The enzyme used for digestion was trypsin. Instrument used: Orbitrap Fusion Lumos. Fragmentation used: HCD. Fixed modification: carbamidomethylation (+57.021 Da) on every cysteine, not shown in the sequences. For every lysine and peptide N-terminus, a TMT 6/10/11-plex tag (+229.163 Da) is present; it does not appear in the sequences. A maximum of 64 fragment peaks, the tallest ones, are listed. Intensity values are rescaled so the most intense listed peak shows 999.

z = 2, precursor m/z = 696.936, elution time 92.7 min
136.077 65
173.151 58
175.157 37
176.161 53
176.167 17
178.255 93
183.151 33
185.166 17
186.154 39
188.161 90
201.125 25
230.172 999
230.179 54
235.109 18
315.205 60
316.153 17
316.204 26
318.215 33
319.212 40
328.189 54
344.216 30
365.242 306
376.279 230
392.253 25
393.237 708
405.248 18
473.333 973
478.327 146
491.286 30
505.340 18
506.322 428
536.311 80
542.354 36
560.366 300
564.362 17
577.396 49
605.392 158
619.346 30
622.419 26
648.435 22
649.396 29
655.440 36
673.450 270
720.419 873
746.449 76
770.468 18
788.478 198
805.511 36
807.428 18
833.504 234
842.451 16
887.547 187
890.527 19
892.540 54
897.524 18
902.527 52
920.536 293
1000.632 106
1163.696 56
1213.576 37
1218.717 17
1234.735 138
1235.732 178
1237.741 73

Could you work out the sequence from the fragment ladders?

Given a precursor m/z of 696.936 and a charge of 2+, the neutral mass equals 1391.857 Da.

The y ions, taken from the C-terminus, build up from water plus a proton (19.018):
y1 376.279: +357.261 = K(+229.16)
y2 473.333: +97.054 = P
y3 560.366: +87.033 = S
y4 673.450: +113.084 = L/I
y5 788.478: +115.028 = D
y6 887.547: +99.069 = V
y7 1000.632: +113.085 = L/I
Mass difference, last y ion to MH+: 392.23 = Y with the terminal +229.16

b ions read from the N-terminal end; the starting point is a proton (1.007):
b1 393.237: +392.230 = Y with the terminal +229.16
b2 506.322: +113.085 = L/I
b3 605.392: +99.070 = V
b4 720.419: +115.027 = D
b5 833.504: +113.085 = L/I
b6 920.536: +87.032 = S
Taking water and the last b ion from MH+ leaves 454.32 = a gap that may be K(+229.16) + P (this step gives no order)

The match is YIVDLSPK (calculated mass 1391.843 Da). These steps cannot tell L from I.

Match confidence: 0.99
Fragment assignments: 136.077 imm(Y), 201.125 internal LS, 230.172 intact tag, 316.153 internal DLS, 328.189 internal IVD, 365.242 a1, 376.279 y1, 393.237 b1, 473.333 y2, 478.327 a2, 506.322 b2, 542.354 y3-H2O, 560.366 y3, 577.396 a3, 605.392 b3, 655.440 y4-H2O, 673.450 y4, 720.419 b4, 770.468 y5-H2O, 788.478 y5, 805.511 a5, 833.504 b5, 887.547 y6, 892.540 a6, 902.527 b6-H2O, 920.536 b6, 1000.632 y7